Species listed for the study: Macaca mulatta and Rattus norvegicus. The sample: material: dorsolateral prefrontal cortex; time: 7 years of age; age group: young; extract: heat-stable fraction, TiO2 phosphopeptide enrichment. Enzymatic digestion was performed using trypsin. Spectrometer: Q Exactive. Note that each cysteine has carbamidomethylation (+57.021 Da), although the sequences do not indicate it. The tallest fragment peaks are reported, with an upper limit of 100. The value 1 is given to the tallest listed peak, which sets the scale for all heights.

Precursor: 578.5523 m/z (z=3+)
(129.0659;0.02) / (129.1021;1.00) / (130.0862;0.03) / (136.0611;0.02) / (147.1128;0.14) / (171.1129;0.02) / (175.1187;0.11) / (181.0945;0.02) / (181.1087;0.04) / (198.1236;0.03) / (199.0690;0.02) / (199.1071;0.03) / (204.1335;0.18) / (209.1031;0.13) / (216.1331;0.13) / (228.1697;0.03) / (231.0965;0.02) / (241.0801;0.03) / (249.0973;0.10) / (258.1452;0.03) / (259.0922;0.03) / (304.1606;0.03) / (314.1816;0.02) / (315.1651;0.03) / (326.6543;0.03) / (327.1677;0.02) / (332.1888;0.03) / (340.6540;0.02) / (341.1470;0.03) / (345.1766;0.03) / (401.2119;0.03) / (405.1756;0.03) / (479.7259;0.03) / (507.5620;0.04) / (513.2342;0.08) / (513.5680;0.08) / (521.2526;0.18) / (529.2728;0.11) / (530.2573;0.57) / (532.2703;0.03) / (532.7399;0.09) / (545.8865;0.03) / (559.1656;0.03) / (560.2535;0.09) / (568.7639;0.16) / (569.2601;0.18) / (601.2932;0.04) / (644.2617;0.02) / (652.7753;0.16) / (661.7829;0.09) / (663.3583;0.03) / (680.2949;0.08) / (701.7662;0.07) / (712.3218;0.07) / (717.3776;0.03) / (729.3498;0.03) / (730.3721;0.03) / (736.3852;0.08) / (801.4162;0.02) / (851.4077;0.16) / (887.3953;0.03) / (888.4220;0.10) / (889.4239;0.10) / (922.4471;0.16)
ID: SKEES[Phospho]HEQS[Phospho]AEQGK
Confidence in the match: high
Mods: phosphorylation on S5 and phosphorylation on S9
Formula: C62H102N20O34P2
Theoretical neutral mass: 1732.6343 Da
Cleavages seen: 6 of 13
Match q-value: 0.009
Order not shown by the fragments: S1-K2, E4-S9, A10-E11
Peak annotations: y1 = 147.1128; y2 = 204.1335; y3 = 332.1888; y5 = 532.2703; b2 = 216.1331; b3 = 345.1766; y1-H2O = 129.1021; y1-NH3 = 130.0862; y3-H2O = 314.1816; y3-NH3 = 315.1651; y6-H3PO4 = 601.2932; y7-H3PO4 = 729.3498; b2-H2O = 198.1236; b2-NH3 = 199.1071; b3-H2O = 327.1677; b6-H3PO4 = 680.2949; b6-H3PO4^2 = 340.6540; b7-H3PO4^2 = 405.1756; prec-H3PO4^3 = 545.8865